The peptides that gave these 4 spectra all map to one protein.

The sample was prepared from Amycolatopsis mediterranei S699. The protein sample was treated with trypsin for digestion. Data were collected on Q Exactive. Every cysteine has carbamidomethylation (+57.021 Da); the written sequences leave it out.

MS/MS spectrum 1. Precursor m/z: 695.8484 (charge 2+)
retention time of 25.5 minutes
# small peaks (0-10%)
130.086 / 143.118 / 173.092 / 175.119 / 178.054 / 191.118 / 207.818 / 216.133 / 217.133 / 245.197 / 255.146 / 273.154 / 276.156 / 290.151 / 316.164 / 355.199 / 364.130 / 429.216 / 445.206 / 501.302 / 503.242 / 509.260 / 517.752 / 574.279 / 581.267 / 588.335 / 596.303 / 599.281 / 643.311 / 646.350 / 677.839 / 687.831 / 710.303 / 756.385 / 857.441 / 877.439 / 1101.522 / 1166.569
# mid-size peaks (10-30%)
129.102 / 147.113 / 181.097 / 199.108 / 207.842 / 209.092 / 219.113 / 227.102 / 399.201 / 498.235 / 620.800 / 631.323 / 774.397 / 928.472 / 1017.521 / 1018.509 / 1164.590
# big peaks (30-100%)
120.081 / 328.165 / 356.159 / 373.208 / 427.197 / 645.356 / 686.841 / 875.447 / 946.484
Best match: EPFAATEGSKPEK
Posterior probability: 0.99
Peak identities: 120.081 [imm. F]; 875.447 [y8]; 427.197 [b4-18]; 373.208 [y3]; 686.841 [parent-18^2]; 946.484 [y9]; 645.356 [y6]; 356.159 [b3-18]; 129.102 [y1-18]; 774.397 [y7]; 1017.521 [y10]; 498.235 [b5-18]; 199.108 [a2]; 1164.590 [y11]; 227.102 [b2]; 219.113 [internal-FA]; 147.113 [y1]; 209.092 [b2-18]; 631.323 [y12^2]; 928.472 [y9-18]; 756.385 [y7-18]; 599.281 [b6-18]; 501.302 [y4]; 509.260 [y10^2]; 191.118 [internal-FA-28]; 445.206 [b4]; 574.279 [y11-17^2]; 130.086 [y1-17]; 273.154 [internal-GSK]; 857.441 [y8-18]; 216.133 [internal-SK]; 316.164 [internal-PFA]; 290.151 [internal-FAA]; 173.092 [internal-AT]; 588.335 [y5]; 255.146 [internal-GSK-18]; 355.199 [y3-18]; 276.156 [y2]

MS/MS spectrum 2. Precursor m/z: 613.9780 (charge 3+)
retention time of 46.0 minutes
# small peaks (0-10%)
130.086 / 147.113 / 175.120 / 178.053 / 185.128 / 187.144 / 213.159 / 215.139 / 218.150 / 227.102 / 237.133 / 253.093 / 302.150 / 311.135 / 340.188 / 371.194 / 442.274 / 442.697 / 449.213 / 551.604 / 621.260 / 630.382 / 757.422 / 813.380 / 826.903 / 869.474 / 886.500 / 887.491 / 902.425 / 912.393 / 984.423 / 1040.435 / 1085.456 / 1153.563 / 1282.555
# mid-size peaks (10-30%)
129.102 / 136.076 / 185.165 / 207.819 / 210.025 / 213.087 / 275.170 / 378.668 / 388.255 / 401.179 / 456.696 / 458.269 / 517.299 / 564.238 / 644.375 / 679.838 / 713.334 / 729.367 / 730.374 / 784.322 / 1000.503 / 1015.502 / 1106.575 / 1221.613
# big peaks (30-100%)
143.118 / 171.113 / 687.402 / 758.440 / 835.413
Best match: AVPDVHDGYQAGLEIGAK
Posterior probability: 0.99
Peak identities: 143.118 [a2]; 758.440 [y8]; 687.402 [y7]; 835.413 [y16^2]; 171.113 [b2]; 136.076 [imm. Y]; 275.170 [y3]; 388.255 [y4]; 1221.613 [y12]; 129.102 [y1-18]; 517.299 [y5]; 679.838 [y13^2]; 1106.575 [y11]; 729.367 [y14^2]; 213.087 [internal-PD]; 564.238 [internal-PDVHD]; 886.500 [y9]; 147.113 [y1]; 253.093 [internal-HD]; 869.474 [y9-17]; 630.382 [y6]; 621.260 [internal-PDVHDG]; 826.903 [y16-17^2]; 237.133 [internal-VH]; 449.213 [internal-PDVH]; 218.150 [y2]; 371.194 [internal-AGLE]; 130.086 [y1-17]

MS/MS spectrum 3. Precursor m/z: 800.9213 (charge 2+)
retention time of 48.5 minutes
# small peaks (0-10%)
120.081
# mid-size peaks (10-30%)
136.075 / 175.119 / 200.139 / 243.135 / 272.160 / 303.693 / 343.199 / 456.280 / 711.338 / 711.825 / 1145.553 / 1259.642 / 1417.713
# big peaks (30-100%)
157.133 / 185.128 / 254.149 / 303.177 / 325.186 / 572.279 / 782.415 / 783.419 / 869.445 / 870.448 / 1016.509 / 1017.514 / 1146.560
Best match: ALSALEFSPLPGDQR
Posterior probability: 0.99
Peak identities: 303.177 [y2]; 782.415 [y7]; 869.445 [y8]; 572.279 [y5]; 1016.509 [y9]; 254.149 [b3-18]; 325.186 [b4-18]; 185.128 [b2]; 157.133 [a2]; 272.160 [b3]; 1145.553 [y10]; 343.199 [b4]; 175.119 [y1]; 456.280 [b5]; 243.135 [internal-LE]; 120.081 [imm. F]

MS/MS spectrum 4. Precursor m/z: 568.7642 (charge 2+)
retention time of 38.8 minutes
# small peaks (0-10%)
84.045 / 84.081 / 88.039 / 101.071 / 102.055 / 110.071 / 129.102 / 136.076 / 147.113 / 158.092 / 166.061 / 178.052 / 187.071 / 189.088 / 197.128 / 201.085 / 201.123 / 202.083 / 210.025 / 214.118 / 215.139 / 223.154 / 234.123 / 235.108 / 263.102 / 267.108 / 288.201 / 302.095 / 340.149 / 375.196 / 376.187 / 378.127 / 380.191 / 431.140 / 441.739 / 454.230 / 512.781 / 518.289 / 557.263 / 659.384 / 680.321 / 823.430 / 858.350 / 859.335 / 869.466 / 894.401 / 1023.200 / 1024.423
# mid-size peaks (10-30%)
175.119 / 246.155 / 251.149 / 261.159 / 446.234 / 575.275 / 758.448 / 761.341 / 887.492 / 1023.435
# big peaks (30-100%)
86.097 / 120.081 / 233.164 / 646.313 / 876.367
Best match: LFDDAEAEAR
Posterior probability: 0.99
Peak identities: 876.367 [y8]; 86.097 [imm. L/I]; 233.164 [a2]; 120.081 [imm. F]; 646.313 [y6]; 761.341 [y7]; 1023.435 [y9]; 575.275 [y5]; 446.234 [y4]; 246.155 [y2]; 261.159 [b2]; 175.119 [y1]; 378.127 [internal-FDD]; 263.102 [internal-FD]; 376.187 [b3]; 858.350 [y8-18]; 375.196 [y3]; 302.095 [internal-DDA]; 859.335 [y8-17]; 235.108 [internal-FD-28]; 84.045 [imm. E-18]; 201.085 [internal-AE]; 158.092 [y1-17]; 88.039 [imm. D]; 102.055 [imm. E]; 187.071 [internal-DA]; 431.140 [internal-DDAE]; 557.263 [y5-18]
Apparently also in the isolation window: LHEVGITVNR (2+), giving 251.149 [b2]; 380.191 [b3]; 659.384 [y6]; 758.448 [y7]; 887.492 [y8]

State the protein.
Peptide hydrolase (RAM_45445, A0A9R0P799).

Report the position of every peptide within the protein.
LFDDAEAEAR (18-27), EPFAATEGSKPEK (111-123), AVPDVHDGYQAGLEIGAK (124-141), ALSALEFSPLPGDQR (221-235).

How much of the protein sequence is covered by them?
Coverage 9% (56/616 residues).